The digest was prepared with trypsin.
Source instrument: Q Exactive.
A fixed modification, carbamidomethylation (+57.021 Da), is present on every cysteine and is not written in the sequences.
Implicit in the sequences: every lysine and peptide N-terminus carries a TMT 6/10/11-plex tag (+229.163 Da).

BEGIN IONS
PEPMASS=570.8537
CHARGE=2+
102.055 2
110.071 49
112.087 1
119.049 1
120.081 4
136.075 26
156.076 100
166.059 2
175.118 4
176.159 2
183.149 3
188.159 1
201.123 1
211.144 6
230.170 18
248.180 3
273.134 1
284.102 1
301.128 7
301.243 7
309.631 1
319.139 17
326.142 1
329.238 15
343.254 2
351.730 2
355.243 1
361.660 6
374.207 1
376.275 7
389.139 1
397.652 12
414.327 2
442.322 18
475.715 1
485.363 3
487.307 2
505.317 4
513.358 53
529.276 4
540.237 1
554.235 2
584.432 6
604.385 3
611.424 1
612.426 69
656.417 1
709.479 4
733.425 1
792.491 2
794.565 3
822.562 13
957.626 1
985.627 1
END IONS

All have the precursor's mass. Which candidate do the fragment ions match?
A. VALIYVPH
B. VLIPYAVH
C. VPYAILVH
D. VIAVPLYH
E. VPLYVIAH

D (VIAVPLYH). A count of matched b and y ions gives 4 for A, 4 for B, 3 for C, 10 for D and 3 for E.

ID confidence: high, 99%
Fragment annotation: 156.08 [y1], 319.14 [y2], 529.28 [y4], 329.24 [b1], 442.32 [b2], 513.36 [b3], 612.43 [b4], 709.48 [b5], 822.56 [b6], 985.63 [b7], 301.13 [y2-H2O], 301.24 [a1], 414.33 [a2], 485.36 [a3], 584.43 [a4], 794.57 [a6], 957.63 [a7], 183.15 [int. PL-CO], 211.14 [int. PL], 374.21 [int. PLY], 110.07 [immonium H], 136.08 [immonium Y], 230.17 [intact tag]